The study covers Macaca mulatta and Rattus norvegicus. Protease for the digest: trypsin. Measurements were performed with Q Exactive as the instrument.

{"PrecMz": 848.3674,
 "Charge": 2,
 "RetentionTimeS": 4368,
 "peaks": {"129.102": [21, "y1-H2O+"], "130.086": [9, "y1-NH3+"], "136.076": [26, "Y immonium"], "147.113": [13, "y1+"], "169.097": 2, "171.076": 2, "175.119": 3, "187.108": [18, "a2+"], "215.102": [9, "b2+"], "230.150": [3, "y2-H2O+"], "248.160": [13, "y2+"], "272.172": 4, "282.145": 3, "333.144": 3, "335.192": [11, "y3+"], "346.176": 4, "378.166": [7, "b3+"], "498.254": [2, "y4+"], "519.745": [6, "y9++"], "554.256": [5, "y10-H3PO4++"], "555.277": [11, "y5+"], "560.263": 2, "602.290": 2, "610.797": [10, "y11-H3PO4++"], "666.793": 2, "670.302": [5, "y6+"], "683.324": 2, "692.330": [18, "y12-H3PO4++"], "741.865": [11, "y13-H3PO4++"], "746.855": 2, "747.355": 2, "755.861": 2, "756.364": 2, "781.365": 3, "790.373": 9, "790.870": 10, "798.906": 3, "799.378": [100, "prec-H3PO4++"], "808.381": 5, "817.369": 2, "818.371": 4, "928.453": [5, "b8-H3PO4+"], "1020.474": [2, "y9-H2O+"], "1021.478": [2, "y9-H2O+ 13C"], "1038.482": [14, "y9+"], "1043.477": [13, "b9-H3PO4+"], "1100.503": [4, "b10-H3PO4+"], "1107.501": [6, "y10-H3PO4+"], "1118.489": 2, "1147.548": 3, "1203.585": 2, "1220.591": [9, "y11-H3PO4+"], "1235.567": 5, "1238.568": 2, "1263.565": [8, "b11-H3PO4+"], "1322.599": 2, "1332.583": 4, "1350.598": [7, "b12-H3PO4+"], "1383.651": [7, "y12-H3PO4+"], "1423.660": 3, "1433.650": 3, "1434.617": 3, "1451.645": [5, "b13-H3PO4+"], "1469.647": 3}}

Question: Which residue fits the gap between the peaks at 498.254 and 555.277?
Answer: With a residue mass of 57.021, glycine (G) matches the gap of 57.023.

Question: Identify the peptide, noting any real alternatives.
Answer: {"DVYLS(ph)PRDDGYSTK": "almost certain"}

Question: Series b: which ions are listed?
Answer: b2 and b3.

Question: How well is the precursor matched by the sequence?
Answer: Theoretical m/z = 848.3667, thus error = +0.8 ppm.

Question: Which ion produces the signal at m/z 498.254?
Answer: For m/z 498.254, the assignment is y4+: the last 4 residues (YSTK), charge 1+.